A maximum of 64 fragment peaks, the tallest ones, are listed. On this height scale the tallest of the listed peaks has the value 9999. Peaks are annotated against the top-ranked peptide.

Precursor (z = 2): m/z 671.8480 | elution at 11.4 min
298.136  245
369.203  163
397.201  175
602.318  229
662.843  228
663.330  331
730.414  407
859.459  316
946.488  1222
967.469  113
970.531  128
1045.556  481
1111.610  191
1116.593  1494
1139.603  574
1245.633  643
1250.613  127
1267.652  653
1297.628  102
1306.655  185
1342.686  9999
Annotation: 602.318 = y5 | 730.414 = y6 +K | 859.459 = y7 +E | 946.488 = y8 +S | 1045.556 = y9 +V | 1116.593 = y10 +A | 1245.633 = y11 +E | 298.136 = b3 +PEA | 397.201 = b4 +V | 1139.603 = b10 | 1267.652 = b11 +Q | 1111.610 = a10 | 662.843 = precursor-H2O++ | 663.330 = precursor-NH3++ | 1342.686 = precursor
Possible identities:
1. PEAVSEKREIQG: 99%
Chemical formula: C56H95N17O21
Theoretical neutral mass: 1341.6888 Da
Error: -5.5 ppm
Explained intensity: 95%
Cleavages seen: 9 of 11
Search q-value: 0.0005
Taxon: Rattus norvegicus
Observed mass: 1341.681 Da

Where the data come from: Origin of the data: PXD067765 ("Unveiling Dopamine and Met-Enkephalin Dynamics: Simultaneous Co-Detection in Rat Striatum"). Material from Rattus norvegicus was analysed. Recorded for this sample: material: striatal slice releasate; extract: C18 microbead capture. Note that the peptides were measured with no protease digestion. Instrument used: timsTOF Pro 2.